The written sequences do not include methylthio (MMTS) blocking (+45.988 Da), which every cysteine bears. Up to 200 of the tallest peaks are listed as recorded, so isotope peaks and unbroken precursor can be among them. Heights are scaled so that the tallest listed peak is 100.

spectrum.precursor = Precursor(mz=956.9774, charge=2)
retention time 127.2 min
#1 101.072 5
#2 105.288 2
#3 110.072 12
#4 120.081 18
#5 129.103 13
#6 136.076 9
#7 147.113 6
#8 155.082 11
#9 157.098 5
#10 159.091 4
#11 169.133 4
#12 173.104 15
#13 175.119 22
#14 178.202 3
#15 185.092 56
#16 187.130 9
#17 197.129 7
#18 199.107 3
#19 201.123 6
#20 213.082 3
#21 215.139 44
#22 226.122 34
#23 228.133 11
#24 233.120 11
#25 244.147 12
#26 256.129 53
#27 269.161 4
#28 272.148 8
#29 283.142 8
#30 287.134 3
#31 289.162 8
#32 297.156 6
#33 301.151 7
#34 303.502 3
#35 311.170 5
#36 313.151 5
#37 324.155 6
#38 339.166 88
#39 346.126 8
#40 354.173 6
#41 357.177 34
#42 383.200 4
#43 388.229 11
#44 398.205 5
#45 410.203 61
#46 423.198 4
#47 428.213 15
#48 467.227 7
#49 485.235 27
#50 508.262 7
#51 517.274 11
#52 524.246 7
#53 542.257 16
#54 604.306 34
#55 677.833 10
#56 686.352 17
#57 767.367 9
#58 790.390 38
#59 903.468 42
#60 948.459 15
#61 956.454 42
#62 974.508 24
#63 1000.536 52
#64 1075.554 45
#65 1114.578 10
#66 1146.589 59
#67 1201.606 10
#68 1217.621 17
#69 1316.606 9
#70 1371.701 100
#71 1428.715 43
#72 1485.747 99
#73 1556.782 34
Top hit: [Acetyl]-AAATAGGPGAATALWSEVNR
Confidence: high, 99%
Mods: acetylation on the N-terminus; Error: -1.9 ppm; Matched intensity: 73%; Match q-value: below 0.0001; Observed mass: 1911.940 Da
Fragment ions:
m/z 155.082: internal-GP
m/z 157.098: a2
m/z 159.091: imm W
m/z 175.119: y1
m/z 185.092: b2
m/z 228.133: a3
m/z 256.129: b3
m/z 283.142: internal-AGGP
m/z 287.134: internal-TAGG
m/z 289.162: y2
m/z 297.156: internal-PGAA
m/z 301.151: internal-ATAG
m/z 339.166: b4-H2O
m/z 357.177: b4
m/z 388.229: y3
m/z 398.205: internal-PGAAT
m/z 410.203: b5-H2O
m/z 428.213: b5
m/z 467.227: b6-H2O
m/z 485.235: b6
m/z 517.274: y4
m/z 524.246: b7-H2O
m/z 542.257: b7
m/z 604.306: y5
m/z 677.833: y13-NH3^2
m/z 686.352: y13^2
m/z 767.367: b10
m/z 790.390: y6
m/z 903.468: y7
m/z 948.459: p-NH3^2
m/z 974.508: y8
m/z 1075.554: y9
m/z 1146.589: y10
m/z 1217.621: y11
m/z 1371.701: y13
m/z 1428.715: y14
m/z 1485.747: y15
m/z 1556.782: y16

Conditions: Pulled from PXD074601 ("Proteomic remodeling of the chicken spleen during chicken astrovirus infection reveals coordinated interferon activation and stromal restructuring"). In terms of species, the sample is from Gallus gallus. Sample conditions: strain: specific-pathogen-free White Leghorn; material: spleen; time: 4 days post-infection. Digestion protease: trypsin. These spectra were measured on Q Exactive.